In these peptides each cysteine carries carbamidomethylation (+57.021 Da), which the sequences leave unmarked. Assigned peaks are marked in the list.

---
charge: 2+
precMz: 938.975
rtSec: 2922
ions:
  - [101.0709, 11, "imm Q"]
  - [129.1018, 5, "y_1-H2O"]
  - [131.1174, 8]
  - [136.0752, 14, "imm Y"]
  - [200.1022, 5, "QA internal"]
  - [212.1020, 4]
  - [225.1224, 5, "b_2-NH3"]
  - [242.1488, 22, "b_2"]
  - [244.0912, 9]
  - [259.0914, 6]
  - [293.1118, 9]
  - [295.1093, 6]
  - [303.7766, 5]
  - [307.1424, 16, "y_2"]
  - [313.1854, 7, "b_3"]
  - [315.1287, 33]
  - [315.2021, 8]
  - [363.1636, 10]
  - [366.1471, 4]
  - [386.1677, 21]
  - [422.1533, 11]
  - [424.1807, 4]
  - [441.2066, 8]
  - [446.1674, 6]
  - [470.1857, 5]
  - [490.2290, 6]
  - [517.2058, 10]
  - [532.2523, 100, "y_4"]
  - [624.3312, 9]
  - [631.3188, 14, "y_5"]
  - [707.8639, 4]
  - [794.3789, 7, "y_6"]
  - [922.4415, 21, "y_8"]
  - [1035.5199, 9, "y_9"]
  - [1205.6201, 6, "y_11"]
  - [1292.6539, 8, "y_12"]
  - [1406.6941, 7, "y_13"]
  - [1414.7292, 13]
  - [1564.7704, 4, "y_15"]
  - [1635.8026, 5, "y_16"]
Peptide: LQASANSGLIGAYVPQCK
Estimated confidence: very strong
Alternatives: none in contention
Modifications: only the fixed ones
Calculated monoisotopic mass: 1875.9513 Da
Explained intensity: 57%
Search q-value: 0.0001
From protein: Equistatin (LOC116298417, A0A6P8I4D9)
Location: 24-41
Precursor neutral mass: 1875.935 Da
Termini: one end was not made by the enzyme

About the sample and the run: Source organism: Actinia fragacea. Sample details: extract: SDT buffer protein extract, trypsin digest. Protease used: trypsin. The spectra come from Q Exactive HF, and fragmentation was by HCD.